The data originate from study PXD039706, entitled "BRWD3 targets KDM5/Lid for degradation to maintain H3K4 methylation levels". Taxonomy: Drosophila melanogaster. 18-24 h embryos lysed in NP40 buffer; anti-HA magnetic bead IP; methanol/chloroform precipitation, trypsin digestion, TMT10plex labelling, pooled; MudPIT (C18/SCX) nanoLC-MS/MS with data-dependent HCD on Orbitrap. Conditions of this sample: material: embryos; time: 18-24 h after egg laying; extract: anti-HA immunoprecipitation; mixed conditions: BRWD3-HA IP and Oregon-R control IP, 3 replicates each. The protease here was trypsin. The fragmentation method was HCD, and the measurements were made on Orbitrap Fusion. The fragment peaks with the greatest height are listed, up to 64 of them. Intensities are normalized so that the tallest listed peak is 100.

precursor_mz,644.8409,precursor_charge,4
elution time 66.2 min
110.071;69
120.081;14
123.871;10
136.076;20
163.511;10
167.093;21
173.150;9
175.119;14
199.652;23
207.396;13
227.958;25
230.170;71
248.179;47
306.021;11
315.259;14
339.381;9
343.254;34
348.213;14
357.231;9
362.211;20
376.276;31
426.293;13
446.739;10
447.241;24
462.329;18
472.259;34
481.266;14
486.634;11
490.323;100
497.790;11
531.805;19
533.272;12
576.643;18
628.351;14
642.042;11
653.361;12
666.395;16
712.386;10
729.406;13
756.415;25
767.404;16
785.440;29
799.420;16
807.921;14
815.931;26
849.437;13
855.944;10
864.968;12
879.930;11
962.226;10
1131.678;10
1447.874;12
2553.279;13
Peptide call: [+229.1629]-LFPM[+15.9949]DPPNNTDVEESIK[+229.1629]R
Confidence in the match: 0.90
Mods: a TMT 6/10/11-plex tag on the N-terminus, oxidation on M4 and a TMT 6/10/11-plex tag on K17
Calculated monoisotopic mass: 2575.3358 Da
Precursor error: -0.5 ppm
Backbone bonds with an ion: 7 of 17
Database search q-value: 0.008
Observed mass: 2575.334 Da
Residues whose order the peaks leave open: P3-D5, T10-K17
Assignments: {"490.323": "b2", "230.170": "intact tag", "343.254": "b1", "785.440": "b5-64", "815.931": "y12^2+", "576.643": "y13^3+", "462.329": "a2", "767.404": "y11^2+", "315.259": "a1", "175.119": "y1", "120.081": "immonium F", "849.437": "b5", "653.361": "y9^2+", "855.944": "y13-17^2+"}